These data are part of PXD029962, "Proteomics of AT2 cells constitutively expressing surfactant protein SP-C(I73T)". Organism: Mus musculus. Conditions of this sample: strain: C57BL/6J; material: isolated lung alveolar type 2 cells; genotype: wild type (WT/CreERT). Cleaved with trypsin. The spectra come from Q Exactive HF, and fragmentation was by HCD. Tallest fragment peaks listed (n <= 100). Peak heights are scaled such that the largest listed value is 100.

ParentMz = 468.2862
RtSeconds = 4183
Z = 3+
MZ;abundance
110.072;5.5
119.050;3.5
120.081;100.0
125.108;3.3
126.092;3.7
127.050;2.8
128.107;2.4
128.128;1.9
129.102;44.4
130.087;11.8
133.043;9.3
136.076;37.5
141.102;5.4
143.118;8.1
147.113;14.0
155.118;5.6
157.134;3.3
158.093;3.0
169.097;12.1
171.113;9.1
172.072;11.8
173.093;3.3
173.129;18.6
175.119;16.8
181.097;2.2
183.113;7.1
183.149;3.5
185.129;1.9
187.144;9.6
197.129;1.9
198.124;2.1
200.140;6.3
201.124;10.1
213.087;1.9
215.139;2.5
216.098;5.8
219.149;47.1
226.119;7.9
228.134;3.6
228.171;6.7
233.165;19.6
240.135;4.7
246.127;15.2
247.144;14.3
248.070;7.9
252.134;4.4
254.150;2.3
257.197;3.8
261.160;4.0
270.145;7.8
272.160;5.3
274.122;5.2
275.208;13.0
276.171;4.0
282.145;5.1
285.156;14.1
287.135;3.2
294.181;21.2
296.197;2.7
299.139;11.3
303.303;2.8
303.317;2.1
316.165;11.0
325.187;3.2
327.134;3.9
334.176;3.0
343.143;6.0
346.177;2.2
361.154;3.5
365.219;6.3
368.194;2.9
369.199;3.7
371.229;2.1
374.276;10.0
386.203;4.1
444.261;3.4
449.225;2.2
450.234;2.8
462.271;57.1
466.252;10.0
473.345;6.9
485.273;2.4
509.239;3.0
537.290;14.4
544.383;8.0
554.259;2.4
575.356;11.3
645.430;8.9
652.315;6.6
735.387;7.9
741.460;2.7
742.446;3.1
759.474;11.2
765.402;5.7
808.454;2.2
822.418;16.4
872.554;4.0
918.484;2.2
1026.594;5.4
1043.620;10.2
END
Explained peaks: 120.08 (imm F) | 219.15 (a2) | 129.10 (y1-H2O) | 247.14 (b2) | 285.16 (IGN internal) | 147.11 (y1) | 275.21 (y2) | 130.09 (y1-NH3) | 759.47 (y7) | 1043.62 (y10) | 374.28 (y3) | 645.43 (y6) | 544.38 (y5) | 473.35 (y4) | 1026.59 (y10-NH3) | 272.16 (TAV internal) | 386.20 (NTAV internal) | 872.55 (y8) | 257.20 (y2-H2O) | 287.14 (NTA internal) | 742.45 (y7-NH3) | 741.46 (y7-H2O) | 254.15 (TAV-H2O internal) | 371.23 (TAVV internal)
Rank 1: VFIGNLNTAVVKK
Chance of being right: 0.99
Other possibilities: n/a
Modifications: none
Molecular formula: C65H111N17O17
Theoretical neutral mass: 1401.8344 Da
Precursor mass error: +1.7 ppm
Matched intensity: 39%
Bond coverage: 10 of 12
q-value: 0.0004
Protein: RNA-binding protein Raly (Raly, Q64012)
Protein positions: 23-35
Protein's organism: Mus musculus
Observed mass: 1401.837 Da
Residues whose order the peaks leave open: V1-F2, G4-N5
Likely interfering peptide: LSC(cam)LPAFK (2+), giving 201.12 (b2) | 294.18 (y2) | 361.15 (b3) | 365.22 (y3) | 462.27 (y4) | 575.36 (y5) | 735.39 (y6) | 822.42 (y7)